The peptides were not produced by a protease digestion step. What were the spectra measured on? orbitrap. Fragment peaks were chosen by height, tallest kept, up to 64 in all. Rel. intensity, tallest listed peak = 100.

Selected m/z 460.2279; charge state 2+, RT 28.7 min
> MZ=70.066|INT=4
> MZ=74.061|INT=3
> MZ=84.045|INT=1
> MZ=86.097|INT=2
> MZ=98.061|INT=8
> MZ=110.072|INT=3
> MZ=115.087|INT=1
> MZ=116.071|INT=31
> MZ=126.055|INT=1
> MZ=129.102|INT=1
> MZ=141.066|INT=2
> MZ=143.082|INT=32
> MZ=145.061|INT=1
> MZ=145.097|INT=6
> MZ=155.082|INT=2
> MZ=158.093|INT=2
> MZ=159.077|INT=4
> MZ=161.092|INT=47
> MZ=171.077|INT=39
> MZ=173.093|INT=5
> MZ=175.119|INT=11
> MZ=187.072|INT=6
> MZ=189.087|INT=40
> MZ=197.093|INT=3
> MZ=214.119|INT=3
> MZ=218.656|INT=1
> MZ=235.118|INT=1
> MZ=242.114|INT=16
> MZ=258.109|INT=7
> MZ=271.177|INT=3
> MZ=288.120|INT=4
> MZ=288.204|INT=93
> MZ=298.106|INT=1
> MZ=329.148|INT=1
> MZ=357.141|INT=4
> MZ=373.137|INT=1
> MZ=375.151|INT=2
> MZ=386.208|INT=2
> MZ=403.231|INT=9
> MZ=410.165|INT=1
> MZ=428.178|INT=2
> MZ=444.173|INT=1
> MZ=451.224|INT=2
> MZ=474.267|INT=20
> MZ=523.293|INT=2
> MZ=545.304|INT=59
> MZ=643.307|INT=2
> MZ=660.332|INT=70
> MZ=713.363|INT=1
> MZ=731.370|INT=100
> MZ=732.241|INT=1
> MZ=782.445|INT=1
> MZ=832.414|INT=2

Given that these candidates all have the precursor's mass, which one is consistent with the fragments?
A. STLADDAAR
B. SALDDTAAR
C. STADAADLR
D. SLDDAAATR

Choose C, STADAADLR.

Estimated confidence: firm
Annotated peaks:
74.061	T immonium
86.097	L/I immonium
115.087	AA-CO internal
143.082	AA internal
145.097	TA-CO internal
155.082	TA-H2O internal
158.093	y(1)-NH3+
159.077	AD-CO internal
161.092	a(2)+
171.077	b(2)-H2O+
173.093	TA internal
175.119	y(1)+
187.072	AD internal
189.087	b(2)+
242.114	b(3)-H2O+
258.109	ADA internal
271.177	y(2)-NH3+
288.120	TAD internal
288.204	y(2)+
329.148	ADAA internal
357.141	b(4)-H2O+
373.137	DAAD internal
375.151	b(4)+
386.208	y(3)-NH3+
403.231	y(3)+
428.178	b(5)-H2O+
451.224	precursor-H2O++
474.267	y(4)+
545.304	y(5)+
643.307	y(6)-NH3+
660.332	y(6)+
713.363	y(7)-H2O+
731.370	y(7)+
832.414	y(8)+